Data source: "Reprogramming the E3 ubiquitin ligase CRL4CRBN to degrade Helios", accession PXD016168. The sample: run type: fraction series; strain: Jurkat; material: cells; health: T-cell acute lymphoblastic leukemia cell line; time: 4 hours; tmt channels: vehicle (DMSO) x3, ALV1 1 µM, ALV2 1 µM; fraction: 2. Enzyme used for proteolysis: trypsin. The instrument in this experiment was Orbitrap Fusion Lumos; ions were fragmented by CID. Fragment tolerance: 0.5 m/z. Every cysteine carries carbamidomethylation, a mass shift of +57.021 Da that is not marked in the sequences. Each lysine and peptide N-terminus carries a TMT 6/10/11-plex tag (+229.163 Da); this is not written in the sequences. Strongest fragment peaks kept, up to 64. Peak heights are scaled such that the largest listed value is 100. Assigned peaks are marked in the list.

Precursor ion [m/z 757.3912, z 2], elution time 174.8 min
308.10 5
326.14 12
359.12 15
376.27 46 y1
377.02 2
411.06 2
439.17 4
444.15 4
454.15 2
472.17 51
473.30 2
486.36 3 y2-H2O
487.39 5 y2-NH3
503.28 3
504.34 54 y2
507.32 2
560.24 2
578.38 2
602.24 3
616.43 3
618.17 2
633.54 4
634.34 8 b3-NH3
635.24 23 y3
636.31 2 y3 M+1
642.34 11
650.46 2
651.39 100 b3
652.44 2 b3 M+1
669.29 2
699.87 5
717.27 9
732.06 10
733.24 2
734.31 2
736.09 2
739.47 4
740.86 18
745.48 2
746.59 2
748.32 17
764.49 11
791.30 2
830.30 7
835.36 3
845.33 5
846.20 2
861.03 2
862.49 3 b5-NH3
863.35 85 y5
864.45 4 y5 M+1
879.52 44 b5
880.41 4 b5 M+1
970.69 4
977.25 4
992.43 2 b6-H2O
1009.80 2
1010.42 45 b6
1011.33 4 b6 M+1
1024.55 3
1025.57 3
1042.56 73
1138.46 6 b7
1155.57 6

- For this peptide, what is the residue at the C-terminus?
  Residue: lysine (K).

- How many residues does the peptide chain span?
  Its length is 8 residues.

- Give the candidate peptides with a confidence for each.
  * FCNPMMQK [secure, 99%]

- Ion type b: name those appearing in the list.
  b3, b5, b6 and b7.

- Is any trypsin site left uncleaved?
  Count: 0.